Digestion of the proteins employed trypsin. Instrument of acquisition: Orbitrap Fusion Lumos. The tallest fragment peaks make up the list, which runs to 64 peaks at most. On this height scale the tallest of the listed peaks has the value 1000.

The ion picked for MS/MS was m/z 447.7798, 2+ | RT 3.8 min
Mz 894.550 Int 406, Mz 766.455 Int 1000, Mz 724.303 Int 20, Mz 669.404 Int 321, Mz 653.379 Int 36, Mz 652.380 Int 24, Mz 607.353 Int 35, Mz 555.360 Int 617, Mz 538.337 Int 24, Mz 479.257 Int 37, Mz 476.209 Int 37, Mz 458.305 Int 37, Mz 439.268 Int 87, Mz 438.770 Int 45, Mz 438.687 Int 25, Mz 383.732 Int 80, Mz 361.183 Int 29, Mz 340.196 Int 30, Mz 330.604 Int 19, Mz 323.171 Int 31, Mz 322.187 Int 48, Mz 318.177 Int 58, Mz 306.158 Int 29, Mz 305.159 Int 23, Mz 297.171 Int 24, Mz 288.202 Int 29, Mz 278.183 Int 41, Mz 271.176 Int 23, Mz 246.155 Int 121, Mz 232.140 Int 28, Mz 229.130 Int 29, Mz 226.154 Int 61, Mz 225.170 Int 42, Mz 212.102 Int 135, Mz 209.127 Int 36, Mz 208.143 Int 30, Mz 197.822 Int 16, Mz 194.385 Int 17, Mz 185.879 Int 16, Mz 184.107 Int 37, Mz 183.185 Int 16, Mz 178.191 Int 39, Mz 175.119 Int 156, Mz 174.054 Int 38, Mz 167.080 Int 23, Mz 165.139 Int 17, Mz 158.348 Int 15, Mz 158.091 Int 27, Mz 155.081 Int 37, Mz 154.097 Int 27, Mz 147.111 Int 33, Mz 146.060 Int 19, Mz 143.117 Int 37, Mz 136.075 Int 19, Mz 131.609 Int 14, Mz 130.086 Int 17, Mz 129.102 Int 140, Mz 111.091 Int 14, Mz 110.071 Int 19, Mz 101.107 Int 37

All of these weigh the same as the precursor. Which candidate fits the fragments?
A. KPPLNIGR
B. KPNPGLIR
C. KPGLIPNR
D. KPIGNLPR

Choice B, KPNPGLIR.

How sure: 0.99
Assigned peaks: 101.11 -> a_1, 155.08 -> internal PG, 158.09 -> y_1-NH3, 175.12 -> y_1, 184.11 -> internal PN-CO, 208.14 -> b_2-H2O, 209.13 -> b_2-NH3, 212.10 -> internal PN, 226.15 -> b_2, 271.18 -> y_2-NH3, 278.18 -> y_5(2+), 288.20 -> y_2, 322.19 -> b_3-H2O, 323.17 -> b_3-NH3, 340.20 -> b_3, 383.73 -> y_7(2+), 438.77 -> parent-H2O(2+), 439.27 -> parent-NH3(2+), 458.31 -> y_4, 479.26 -> internal PNPGL, 538.34 -> y_5-NH3, 555.36 -> y_5, 607.35 -> b_6, 652.38 -> y_6-NH3, 669.40 -> y_6, 766.46 -> y_7, 894.55 -> parent